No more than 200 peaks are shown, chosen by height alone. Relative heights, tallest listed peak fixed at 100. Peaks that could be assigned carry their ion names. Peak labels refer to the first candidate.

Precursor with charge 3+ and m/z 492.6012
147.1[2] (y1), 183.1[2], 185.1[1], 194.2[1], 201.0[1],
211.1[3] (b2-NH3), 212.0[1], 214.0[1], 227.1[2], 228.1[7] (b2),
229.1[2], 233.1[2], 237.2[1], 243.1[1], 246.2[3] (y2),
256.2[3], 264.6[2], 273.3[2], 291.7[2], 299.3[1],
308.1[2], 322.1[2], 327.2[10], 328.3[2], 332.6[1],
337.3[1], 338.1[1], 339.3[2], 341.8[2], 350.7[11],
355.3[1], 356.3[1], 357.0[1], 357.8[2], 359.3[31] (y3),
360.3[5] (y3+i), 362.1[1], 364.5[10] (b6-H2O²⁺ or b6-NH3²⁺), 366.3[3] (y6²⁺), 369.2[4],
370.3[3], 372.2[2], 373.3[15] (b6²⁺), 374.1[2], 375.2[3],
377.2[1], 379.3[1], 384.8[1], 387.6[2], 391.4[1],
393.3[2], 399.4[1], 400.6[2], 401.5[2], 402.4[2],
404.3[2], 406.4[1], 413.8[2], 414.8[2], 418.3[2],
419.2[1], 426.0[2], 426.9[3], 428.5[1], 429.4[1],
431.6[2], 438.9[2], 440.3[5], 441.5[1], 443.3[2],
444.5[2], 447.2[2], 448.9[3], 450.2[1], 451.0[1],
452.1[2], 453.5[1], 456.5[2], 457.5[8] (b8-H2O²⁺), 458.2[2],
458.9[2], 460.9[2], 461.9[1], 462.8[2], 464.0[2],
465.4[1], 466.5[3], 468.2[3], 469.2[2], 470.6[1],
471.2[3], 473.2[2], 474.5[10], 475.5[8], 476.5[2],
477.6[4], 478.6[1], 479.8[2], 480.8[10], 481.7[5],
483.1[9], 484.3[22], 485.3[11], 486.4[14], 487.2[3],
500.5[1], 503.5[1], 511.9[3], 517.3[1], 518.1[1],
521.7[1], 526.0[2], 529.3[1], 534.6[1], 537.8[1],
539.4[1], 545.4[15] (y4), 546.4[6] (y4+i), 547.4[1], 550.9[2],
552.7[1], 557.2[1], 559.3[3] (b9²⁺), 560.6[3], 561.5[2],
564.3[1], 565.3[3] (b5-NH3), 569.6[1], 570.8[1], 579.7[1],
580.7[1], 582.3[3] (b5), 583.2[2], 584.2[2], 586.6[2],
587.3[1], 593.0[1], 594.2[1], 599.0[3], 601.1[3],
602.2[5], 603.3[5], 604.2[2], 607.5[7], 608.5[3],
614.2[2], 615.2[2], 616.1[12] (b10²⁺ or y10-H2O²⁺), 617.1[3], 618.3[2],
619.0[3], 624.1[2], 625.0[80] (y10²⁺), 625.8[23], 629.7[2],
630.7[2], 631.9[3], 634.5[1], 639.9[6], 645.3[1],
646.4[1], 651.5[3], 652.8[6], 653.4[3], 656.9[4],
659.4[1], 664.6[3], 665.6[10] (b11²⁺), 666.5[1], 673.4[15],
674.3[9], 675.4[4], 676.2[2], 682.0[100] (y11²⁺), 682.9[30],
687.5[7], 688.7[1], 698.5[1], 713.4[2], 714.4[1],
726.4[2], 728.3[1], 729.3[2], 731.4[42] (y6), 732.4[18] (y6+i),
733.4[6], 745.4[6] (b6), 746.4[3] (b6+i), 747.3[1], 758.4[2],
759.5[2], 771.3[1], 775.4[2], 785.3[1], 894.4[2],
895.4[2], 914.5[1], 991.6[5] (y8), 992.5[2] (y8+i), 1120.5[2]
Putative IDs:
  LNKEPYGEWLVK, probability 0.99
Chemical formula: C70H106N16O19 | Calculated mass: 1474.7820 Da | Bonds covered: 9 of 11 | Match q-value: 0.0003 | Protein match: Glycine cleavage system H protein (KP509_20G049200, A0A8T2SFV3) | Protein's organism: Ceratopteris richardii | Measured neutral mass: 1474.782 Da | Order not shown by the fragments: K3-E4, G7-E8

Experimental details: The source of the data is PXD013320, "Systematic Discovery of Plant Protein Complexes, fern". Sample origin: Ceratopteris richardii. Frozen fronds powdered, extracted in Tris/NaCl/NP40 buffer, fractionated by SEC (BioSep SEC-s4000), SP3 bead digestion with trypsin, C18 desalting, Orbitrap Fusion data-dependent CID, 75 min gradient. Conditions of this sample: run type: fraction series; material: frond extract; extract: native extract, size exclusion chromatography. Proteolytic enzyme: trypsin. MS/MS acquired on Orbitrap Fusion. Fragment m/z values are accurate only to about 0.5.